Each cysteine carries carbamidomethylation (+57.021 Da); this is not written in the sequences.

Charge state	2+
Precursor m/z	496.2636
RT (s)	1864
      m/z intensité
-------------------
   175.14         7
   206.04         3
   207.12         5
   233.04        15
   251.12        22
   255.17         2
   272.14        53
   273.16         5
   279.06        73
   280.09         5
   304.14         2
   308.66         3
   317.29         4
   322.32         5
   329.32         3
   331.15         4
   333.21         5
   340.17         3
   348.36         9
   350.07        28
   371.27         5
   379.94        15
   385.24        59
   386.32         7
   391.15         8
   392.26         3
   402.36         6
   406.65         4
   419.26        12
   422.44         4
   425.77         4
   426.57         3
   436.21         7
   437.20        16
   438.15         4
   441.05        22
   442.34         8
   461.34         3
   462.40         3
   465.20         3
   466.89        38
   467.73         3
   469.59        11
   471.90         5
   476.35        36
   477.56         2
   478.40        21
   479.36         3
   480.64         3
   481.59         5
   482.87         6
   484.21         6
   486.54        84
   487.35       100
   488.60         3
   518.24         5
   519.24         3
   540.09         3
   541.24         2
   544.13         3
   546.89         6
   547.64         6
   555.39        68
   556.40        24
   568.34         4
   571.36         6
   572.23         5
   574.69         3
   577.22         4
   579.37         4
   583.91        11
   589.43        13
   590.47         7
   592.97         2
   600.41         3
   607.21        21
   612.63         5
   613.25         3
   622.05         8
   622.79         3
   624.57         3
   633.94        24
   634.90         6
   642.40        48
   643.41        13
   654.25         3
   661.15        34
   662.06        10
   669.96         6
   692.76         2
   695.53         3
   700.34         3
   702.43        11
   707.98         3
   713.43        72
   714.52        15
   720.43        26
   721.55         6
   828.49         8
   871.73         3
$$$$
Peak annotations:
y1: 175.14
a2: 251.12
y2-NH3: 255.17
y2: 272.14
b2: 279.06
y7-H2O^2+: 348.36
b3: 350.07
y3: 385.24
y3 13C: 386.32
b4: 437.20
b4 13C: 438.15
p-H2O^2+: 487.35
y5: 555.39
y5 13C: 556.40
b6: 607.21
y6: 642.40
y6 13C: 643.41
b7-H2O: 702.43
y7: 713.43
y7 13C: 714.52
b7: 720.43
b7 13C: 721.55
y8: 828.49
Rank 1: YDASGLLPR, probability 99%
Modified residues: none | Formula: C44H70N12O14 | Bond coverage: 7 of 8 | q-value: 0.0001 | Order not fixed by the main ion series: G5-L6

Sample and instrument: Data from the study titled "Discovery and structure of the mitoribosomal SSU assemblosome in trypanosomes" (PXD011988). Sample source (organism): Trypanosoma brucei brucei TREU927. Experimental condition: strain: TREU927; material: affinity-purified mitoribosomal small subunit assembly intermediate. The sample was digested using trypsin. Instrument used: LTQ Orbitrap Elite. Expect fragment mass errors of up to 0.5 m/z.